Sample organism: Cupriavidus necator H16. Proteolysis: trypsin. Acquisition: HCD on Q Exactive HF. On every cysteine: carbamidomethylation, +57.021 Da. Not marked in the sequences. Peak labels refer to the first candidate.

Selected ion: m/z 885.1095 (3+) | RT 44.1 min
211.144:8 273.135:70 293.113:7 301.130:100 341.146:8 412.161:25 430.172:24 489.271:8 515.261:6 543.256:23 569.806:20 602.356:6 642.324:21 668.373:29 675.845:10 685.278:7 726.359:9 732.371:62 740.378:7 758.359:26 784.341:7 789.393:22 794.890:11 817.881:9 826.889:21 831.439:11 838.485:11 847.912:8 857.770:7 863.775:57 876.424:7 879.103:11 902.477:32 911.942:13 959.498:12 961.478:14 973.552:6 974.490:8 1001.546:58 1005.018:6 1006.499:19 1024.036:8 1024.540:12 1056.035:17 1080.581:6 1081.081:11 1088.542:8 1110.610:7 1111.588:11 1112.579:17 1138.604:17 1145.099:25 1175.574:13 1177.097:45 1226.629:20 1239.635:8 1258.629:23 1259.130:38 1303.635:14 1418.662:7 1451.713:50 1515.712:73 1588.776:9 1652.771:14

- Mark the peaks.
  - 732.37: y6
- 831.44: y7 +V
- 959.50: y8 +Q
- 1088.54: y9 +E
- 1175.57: y10 +S
- 1303.64: y11 +Q
- 1418.66: y12 +D
- 1515.71: y13 +P
- 758.36: y13^2
- 1652.77: y14 +H
- 826.89: y14^2
- 876.42: y15^2 +V
- 1006.50: y17^2 +FI
- 1056.04: y18^2 +V
- 1112.58: y19^2 +I
- 1177.10: y20^2 +E
- 1258.63: y21^2 +Y
- 301.13: b2 +HY
- 430.17: b3 +E
- 543.26: b4 +I
- 642.32: b5 +V
- 789.39: b6 +F
- 902.48: b7 +I
- 1001.55: b8 +V
- 1138.60: b9 +H
- 569.81: b9^2
- 675.85: b11^2 +PD
- 847.91: b14^2 +QSE
- 911.94: b15^2 +Q
- 961.48: b16^2 +V
- 668.37: y6-CH4SO
- 1024.54: y9-CH4SO
- 1239.64: y11-CH4SO
- 1451.71: y13-CH4SO
- 726.36: y13-CH4SO^2
- 1588.78: y14-CH4SO
- 794.89: y14-CH4SO^2
- 817.88: y14-H2O^2
- 1024.04: y18-CH4SO^2
- 1080.58: y19-CH4SO^2
- 1145.10: y20-CH4SO^2
- 1226.63: y21-CH4SO^2
- 412.16: b3-H2O
- 273.14: a2
- 515.26: a4
- 973.55: a8
- 1110.61: a9
- 863.78: parent-CH4SO^3
- 879.10: parent-H2O^3
- 293.11: int. YE
- 341.15: int. PDQ
- 489.27: int. EIVF
- 685.28: int. PDQSEQ
- 1081.08: y19-CH4SO^2 13C
- 1259.13: y21^2 13C

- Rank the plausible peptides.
  HYEIVFIVHPDQSEQVPAM[+15.9949]IER, 99%